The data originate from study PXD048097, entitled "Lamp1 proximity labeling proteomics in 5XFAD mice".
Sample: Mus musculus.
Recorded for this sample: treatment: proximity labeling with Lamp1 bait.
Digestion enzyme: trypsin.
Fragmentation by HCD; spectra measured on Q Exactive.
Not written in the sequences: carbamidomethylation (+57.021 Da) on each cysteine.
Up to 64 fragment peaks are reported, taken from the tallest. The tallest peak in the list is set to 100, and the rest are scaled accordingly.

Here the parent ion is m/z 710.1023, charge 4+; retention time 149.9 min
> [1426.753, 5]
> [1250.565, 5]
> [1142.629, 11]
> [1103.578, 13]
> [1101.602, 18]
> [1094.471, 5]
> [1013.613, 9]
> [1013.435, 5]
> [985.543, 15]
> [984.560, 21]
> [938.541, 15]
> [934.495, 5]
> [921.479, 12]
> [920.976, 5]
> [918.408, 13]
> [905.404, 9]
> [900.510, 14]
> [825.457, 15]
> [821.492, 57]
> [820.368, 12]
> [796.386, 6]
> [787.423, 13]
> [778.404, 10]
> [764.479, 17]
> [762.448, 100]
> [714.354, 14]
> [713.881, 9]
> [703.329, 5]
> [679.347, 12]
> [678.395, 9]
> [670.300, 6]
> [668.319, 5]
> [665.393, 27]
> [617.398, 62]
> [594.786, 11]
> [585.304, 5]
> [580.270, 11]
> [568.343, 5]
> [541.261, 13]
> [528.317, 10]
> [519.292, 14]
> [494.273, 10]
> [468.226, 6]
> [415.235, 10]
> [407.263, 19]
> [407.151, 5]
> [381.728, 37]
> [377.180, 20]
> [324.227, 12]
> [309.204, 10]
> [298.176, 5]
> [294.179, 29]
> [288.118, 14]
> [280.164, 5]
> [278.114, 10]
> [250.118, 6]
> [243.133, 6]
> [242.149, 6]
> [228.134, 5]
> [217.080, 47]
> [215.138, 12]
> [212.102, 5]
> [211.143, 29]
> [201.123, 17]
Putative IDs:
1) TDSPISSLHEAHEFSNTYGFPIIFK (0.90)
Modifications: none
Calculated monoisotopic mass: 2836.3708 Da
Intensity explained: 33%
Cleavages seen: 7 of 24
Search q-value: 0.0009
Organism: Mus musculus
Measured neutral mass: 2836.380 Da
Specificity: one end was not made by the enzyme
Residues whose order the peaks leave open: T1-D2, S3-T17, P21-I22, F24-K25
Ions assigned: 217.080 [b2], 280.164 [internal-SPI-H2O], 294.179 [y2], 298.176 [internal-SPI], 309.204 [y5²⁺], 324.227 [internal-PII], 407.263 [y3], 415.235 [internal-GFPI], 617.398 [y5], 670.300 [b7-H2O], 764.479 [y6], 821.492 [y7], 918.408 [b17-H2O²⁺], 984.560 [y8]